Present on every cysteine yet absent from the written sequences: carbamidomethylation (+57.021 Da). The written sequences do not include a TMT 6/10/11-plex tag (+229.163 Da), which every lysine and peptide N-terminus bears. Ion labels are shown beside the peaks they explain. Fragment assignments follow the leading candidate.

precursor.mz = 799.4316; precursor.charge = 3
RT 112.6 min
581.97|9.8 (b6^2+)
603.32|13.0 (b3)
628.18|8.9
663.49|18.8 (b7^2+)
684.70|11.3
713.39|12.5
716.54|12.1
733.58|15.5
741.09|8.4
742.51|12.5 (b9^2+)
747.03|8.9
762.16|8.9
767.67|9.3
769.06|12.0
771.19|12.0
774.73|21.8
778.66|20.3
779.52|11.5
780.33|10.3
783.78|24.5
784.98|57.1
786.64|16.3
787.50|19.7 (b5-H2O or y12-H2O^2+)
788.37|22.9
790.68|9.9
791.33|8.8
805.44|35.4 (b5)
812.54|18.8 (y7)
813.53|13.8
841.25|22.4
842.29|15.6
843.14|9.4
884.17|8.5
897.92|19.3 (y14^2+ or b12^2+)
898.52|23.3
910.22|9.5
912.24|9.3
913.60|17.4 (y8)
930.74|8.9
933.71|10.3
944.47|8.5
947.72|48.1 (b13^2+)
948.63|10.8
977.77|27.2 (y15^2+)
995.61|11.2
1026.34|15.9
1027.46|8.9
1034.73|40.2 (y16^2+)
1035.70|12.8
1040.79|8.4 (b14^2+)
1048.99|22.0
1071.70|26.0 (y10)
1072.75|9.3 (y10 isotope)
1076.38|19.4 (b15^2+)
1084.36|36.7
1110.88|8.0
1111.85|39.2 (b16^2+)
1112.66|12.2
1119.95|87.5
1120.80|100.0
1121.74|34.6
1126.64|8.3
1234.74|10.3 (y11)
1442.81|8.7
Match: VNCSDKYGTTPLVWAAR
Match confidence: 99%
Could also be: -
Chemical formula: C101[13C]8H172N26[15N]2O30S
Mass error: +0.2 ppm
Cleavages seen: 12 of 16
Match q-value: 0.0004
Species: Homo sapiens
Measured neutral mass: 2395.273 Da
Stretches of unproven order: S4-D5, G8-T9, P11-V13

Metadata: Derived from Homo sapiens. The digesting enzyme was trypsin. Data were collected with CID fragmentation on Orbitrap Fusion. Fragment m/z values are accurate only to about 0.5.